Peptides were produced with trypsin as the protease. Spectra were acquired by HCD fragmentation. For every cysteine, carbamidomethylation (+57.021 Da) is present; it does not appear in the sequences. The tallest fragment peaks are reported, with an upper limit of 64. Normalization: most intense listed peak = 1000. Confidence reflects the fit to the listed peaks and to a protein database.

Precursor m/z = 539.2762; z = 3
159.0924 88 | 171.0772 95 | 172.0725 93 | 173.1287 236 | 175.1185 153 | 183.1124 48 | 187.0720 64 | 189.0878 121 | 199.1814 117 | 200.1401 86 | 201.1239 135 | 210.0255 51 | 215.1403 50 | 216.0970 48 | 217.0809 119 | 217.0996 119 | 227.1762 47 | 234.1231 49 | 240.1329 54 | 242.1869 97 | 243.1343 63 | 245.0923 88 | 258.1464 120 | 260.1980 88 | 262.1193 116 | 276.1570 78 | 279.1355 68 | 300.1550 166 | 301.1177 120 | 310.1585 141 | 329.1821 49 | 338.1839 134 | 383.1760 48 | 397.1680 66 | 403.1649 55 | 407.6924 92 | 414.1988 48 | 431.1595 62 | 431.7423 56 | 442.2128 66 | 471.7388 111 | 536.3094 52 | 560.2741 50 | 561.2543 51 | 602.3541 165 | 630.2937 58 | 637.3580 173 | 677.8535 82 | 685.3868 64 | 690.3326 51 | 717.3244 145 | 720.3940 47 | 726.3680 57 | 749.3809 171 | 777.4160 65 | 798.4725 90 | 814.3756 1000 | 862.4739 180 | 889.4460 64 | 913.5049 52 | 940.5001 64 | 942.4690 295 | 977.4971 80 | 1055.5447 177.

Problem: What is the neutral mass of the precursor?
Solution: With 1.00728 as the proton mass, (m/z − 1.00728) × 3 = 1614.807 Da.

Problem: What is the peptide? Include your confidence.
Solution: FNGEIIKPSYEYR, probability 0.99

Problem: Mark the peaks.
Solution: 175.1185 = y1; 234.1231 = a2; 245.0923 = b2-NH3; 262.1193 = b2; 300.1550 = internal GEI; 301.1177 = internal NGE; 338.1839 = y2; 407.6924 = y6^2; 414.1988 = internal NGEI; 431.1595 = b4-NH3; 471.7388 = y7^2; 630.2937 = y4; 677.8535 = y11^2; 717.3244 = y5; 726.3680 = y12-NH3^2; 814.3756 = y6; 942.4690 = y7; 1055.5447 = y8

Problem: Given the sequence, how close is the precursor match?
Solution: Taking 539.2753 as the calculated m/z, the error equals +1.6 ppm.

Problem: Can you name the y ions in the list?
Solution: y1, y2, y4, y5, y6, y7, y8 and y11.

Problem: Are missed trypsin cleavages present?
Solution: No missed sites.